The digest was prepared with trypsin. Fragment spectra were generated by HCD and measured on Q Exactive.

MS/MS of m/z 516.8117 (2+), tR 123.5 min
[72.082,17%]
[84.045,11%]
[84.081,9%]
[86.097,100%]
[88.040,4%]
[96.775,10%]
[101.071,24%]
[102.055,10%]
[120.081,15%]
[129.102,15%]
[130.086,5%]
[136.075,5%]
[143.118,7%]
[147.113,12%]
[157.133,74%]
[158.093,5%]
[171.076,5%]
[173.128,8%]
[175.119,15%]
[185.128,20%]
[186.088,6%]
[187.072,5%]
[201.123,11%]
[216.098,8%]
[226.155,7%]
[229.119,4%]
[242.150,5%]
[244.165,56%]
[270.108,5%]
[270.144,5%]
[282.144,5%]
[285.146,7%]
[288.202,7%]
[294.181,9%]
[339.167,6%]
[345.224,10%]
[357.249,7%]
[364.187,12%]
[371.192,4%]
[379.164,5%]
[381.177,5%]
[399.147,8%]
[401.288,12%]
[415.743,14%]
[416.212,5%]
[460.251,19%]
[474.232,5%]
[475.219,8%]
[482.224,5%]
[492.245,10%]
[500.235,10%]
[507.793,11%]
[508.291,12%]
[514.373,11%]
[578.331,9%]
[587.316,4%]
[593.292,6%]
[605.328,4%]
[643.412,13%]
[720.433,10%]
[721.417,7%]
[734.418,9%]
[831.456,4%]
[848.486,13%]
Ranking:
1. AIQSYLIPK, probability 0.90
Modified residues: none
Chemical formula: C49H81N11O13
Calculated monoisotopic mass: 1031.6015 Da
Explained intensity: 57%
Bond coverage: 5 of 8
Residues whose order the peaks leave open: A1-I2, S4-L6
Ions assigned: 147.11 [y1] | 244.17 [y2] | 357.25 [y3] | 720.43 [y6] | 848.49 [y7] | 185.13 [b2] | 129.10 [y1-H2O] | 130.09 [y1-NH3] | 226.16 [y2-H2O] | 831.46 [y7-NH3] | 415.74 [y7-H2O^2+] | 157.13 [a2] | 508.29 [p-NH3^2+] | 216.10 [internal-QS] | 242.15 [internal-IQ] | 364.19 [internal-SYL] | 379.16 [internal-QSY] | 492.25 [internal-IQSY] | 84.05 [immonium Q-NH3] | 84.08 [immonium K-NH3] | 86.10 [immonium L/I] | 101.07 [immonium Q] | 136.08 [immonium Y]